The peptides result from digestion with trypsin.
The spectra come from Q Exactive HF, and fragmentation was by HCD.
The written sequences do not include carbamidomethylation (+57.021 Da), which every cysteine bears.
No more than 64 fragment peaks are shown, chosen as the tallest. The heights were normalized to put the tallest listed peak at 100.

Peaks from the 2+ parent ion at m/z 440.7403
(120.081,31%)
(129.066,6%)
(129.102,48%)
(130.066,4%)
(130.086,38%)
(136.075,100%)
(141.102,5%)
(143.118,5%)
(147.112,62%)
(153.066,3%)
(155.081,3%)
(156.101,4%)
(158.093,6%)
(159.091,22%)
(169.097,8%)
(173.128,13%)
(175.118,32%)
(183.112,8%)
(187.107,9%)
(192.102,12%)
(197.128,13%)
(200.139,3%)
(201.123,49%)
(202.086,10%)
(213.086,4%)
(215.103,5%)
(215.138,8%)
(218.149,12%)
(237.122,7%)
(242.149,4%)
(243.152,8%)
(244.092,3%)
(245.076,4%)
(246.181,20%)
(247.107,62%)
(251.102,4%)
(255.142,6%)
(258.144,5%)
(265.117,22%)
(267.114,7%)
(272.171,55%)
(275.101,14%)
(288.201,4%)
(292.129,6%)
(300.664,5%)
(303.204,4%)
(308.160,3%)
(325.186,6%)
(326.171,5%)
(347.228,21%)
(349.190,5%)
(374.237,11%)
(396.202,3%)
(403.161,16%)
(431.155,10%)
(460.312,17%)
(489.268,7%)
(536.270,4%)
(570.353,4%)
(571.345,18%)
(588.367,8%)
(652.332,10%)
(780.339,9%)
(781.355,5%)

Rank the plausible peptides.
EYQLTVK
Confidence in the match: 99%
Could also be: none close

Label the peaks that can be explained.
147.112 is y_1 | 246.181 is y_2 | 347.228 is y_3 | 460.312 is y_4 | 588.367 is y_5 | 129.102 is y_1-H2O | 130.086 is y_1-NH3 | 570.353 is y_5-H2O | 571.345 is y_5-NH3 | 275.101 is b_2-H2O | 403.161 is b_3-H2O | 265.117 is a_2 | 136.075 is Imm-Y